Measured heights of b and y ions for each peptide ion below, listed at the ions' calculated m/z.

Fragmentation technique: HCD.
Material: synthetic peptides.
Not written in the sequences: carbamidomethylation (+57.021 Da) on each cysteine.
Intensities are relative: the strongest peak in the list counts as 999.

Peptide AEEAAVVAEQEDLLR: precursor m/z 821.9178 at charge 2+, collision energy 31
[
{"mz": 175.119, "i": 667} = y1
{"mz": 201.087, "i": 838} = b2
{"mz": 288.203, "i": 90} = y2
{"mz": 330.130, "i": 699} = b3
{"mz": 401.167, "i": 273} = b4
{"mz": 401.287, "i": 148} = y3
{"mz": 472.204, "i": 623} = b5
{"mz": 487.251, "i": 17} = y8(2+)
{"mz": 516.314, "i": 208} = y4
{"mz": 571.272, "i": 361} = b6
{"mz": 645.357, "i": 135} = y5
{"mz": 670.341, "i": 148} = b7
{"mz": 741.378, "i": 67} = b8
{"mz": 773.415, "i": 400} = y6
{"mz": 786.399, "i": 139} = y14(2+)
{"mz": 902.458, "i": 460} = y7
{"mz": 973.495, "i": 928} = y8
{"mz": 1072.563, "i": 999} = y9
{"mz": 1171.632, "i": 653} = y10
{"mz": 1242.548, "i": 13} = b12
{"mz": 1242.669, "i": 336} = y11
{"mz": 1313.706, "i": 107} = y12
{"mz": 1442.749, "i": 31} = y13
{"mz": 1468.717, "i": 14} = b14
]

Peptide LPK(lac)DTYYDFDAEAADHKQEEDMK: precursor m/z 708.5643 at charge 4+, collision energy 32
[
{"mz": 147.113, "i": 864} = y1
{"mz": 211.144, "i": 999} = b2
{"mz": 278.153, "i": 333} = y2
{"mz": 326.136, "i": 44} = y5(2+)
{"mz": 411.260, "i": 99} = b3
{"mz": 522.223, "i": 70} = y4
{"mz": 522.743, "i": 108} = y8(2+)
{"mz": 526.287, "i": 98} = b4
{"mz": 539.567, "i": 26} = y14(3+)
{"mz": 588.590, "i": 150} = y15(3+)
{"mz": 615.775, "i": 60} = y10(2+)
{"mz": 627.335, "i": 372} = b5
{"mz": 651.265, "i": 546} = y5
{"mz": 715.814, "i": 219} = y12(2+)
{"mz": 751.333, "i": 649} = y13(2+)
{"mz": 779.324, "i": 119} = y6
{"mz": 790.398, "i": 350} = b6
{"mz": 801.354, "i": 162} = b13(2+)
{"mz": 808.846, "i": 767} = y14(2+)
{"mz": 882.381, "i": 258} = y15(2+)
{"mz": 907.419, "i": 289} = y7
{"mz": 939.894, "i": 291} = y16(2+)
{"mz": 953.461, "i": 40} = b7
{"mz": 1021.426, "i": 190} = y17(2+)
{"mz": 1068.488, "i": 440} = b8
{"mz": 1102.958, "i": 144} = y18(2+)
{"mz": 1153.481, "i": 129} = y19(2+)
{"mz": 1230.542, "i": 60} = y10
]

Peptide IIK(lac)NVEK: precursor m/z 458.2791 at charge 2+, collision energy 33
[
{"mz": 147.113, "i": 325} = y1
{"mz": 227.175, "i": 121} = b2
{"mz": 276.155, "i": 28} = y2
{"mz": 375.224, "i": 113} = y3
{"mz": 401.737, "i": 84} = y6(2+)
{"mz": 427.292, "i": 106} = b3
{"mz": 489.267, "i": 288} = y4
{"mz": 689.383, "i": 999} = y5
{"mz": 802.467, "i": 787} = y6
]

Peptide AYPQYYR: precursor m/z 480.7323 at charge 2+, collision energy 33
[
{"mz": 175.119, "i": 261} = y1
{"mz": 235.108, "i": 54} = b2
{"mz": 338.182, "i": 99} = y2
{"mz": 363.682, "i": 507} = y5(2+)
{"mz": 501.246, "i": 406} = y3
{"mz": 629.304, "i": 492} = y4
{"mz": 726.357, "i": 999} = y5
{"mz": 889.420, "i": 8} = y6
]

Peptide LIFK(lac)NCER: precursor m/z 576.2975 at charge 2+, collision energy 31
[
{"mz": 175.119, "i": 867} = y1
{"mz": 227.175, "i": 999} = b2
{"mz": 304.162, "i": 283} = y2
{"mz": 374.244, "i": 4} = b3
{"mz": 574.360, "i": 65} = b4
{"mz": 688.403, "i": 28} = b5
{"mz": 925.420, "i": 7} = y6
{"mz": 977.476, "i": 21} = b7
]

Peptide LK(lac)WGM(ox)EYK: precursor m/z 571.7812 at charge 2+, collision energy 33
[
{"mz": 147.113, "i": 179} = y1
{"mz": 310.176, "i": 225} = y2
{"mz": 314.207, "i": 513} = b2
{"mz": 439.219, "i": 83} = y3
{"mz": 500.287, "i": 29} = b3
{"mz": 515.239, "i": 92} = y7(2+)
{"mz": 557.308, "i": 25} = b4
{"mz": 586.254, "i": 39} = y4
{"mz": 643.276, "i": 428} = y5
{"mz": 829.355, "i": 999} = y6
{"mz": 1029.471, "i": 198} = y7
]

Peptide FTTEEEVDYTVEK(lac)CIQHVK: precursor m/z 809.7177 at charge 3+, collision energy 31
[
{"mz": 147.113, "i": 999} = y1
{"mz": 246.181, "i": 205} = y2
{"mz": 249.123, "i": 463} = b2
{"mz": 350.171, "i": 109} = b3
{"mz": 383.240, "i": 472} = y3
{"mz": 492.768, "i": 10} = y7(2+)
{"mz": 511.299, "i": 188} = y4
{"mz": 608.256, "i": 79} = b5
{"mz": 624.383, "i": 148} = y5
{"mz": 737.299, "i": 102} = b6
{"mz": 836.367, "i": 151} = b7
{"mz": 845.927, "i": 98} = y13(2+)
{"mz": 958.927, "i": 19} = b15(2+)
{"mz": 1476.752, "i": 68} = y11
]

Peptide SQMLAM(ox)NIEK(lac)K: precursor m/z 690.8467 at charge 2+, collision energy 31
[
{"mz": 147.113, "i": 123} = y1
{"mz": 216.098, "i": 999} = b2
{"mz": 347.138, "i": 389} = b3
{"mz": 347.229, "i": 193} = y2
{"mz": 352.203, "i": 6} = y5(2+)
{"mz": 460.222, "i": 31} = b4
{"mz": 476.271, "i": 111} = y3
{"mz": 517.781, "i": 20} = y8(2+)
{"mz": 531.260, "i": 22} = b5
{"mz": 583.301, "i": 27} = y9(2+)
{"mz": 678.295, "i": 7} = b6
{"mz": 703.398, "i": 125} = y5
{"mz": 792.338, "i": 2} = b7
{"mz": 850.434, "i": 141} = y6
{"mz": 905.422, "i": 11} = b8
{"mz": 921.471, "i": 393} = y7
{"mz": 1034.464, "i": 2} = b9
{"mz": 1034.555, "i": 215} = y8
{"mz": 1165.596, "i": 151} = y9
]